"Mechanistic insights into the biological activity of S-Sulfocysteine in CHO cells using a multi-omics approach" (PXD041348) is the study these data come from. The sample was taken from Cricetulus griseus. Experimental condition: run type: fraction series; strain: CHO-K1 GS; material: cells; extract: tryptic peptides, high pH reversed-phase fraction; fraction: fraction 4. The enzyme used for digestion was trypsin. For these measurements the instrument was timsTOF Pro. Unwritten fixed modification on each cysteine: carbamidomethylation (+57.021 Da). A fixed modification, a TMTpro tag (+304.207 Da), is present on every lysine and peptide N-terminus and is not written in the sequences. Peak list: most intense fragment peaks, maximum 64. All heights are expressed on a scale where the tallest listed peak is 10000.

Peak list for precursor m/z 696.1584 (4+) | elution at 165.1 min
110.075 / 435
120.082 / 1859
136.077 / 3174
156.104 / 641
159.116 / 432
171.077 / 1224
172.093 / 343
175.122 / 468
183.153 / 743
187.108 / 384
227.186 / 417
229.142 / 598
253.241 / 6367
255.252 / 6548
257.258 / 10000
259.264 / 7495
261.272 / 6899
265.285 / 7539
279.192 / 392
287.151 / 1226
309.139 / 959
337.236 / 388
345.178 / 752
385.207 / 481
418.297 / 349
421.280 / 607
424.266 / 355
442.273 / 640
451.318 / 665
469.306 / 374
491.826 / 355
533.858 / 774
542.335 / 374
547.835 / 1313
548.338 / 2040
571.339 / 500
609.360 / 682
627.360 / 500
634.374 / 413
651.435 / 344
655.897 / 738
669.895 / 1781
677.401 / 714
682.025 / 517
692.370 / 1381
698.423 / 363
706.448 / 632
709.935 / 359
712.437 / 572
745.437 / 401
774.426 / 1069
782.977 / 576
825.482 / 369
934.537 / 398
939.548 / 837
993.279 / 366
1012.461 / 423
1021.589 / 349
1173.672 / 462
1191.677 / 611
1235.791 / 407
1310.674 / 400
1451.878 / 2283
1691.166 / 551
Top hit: DLEKPFLLPIESVYSIPGR
Conf.: 90%
Error: +2.6 ppm
Intensity explained: 16%
Bond coverage: 7 of 18
Observed mass: 2780.604 Da
Order not shown by the fragments: D1-K4, P5-F6, P9-V13, Y14-S15, I16-G18
Identified fragments: y1 +R 175.122; y4 +IPG 442.273; y6 +YS 692.370; b4++ 547.835; b6++ +PF 669.895; b7 +L 1451.878; b8++ +L 782.977; y4-H2O 424.266; a3 634.374; imm(F) 120.082; imm(Y) 136.077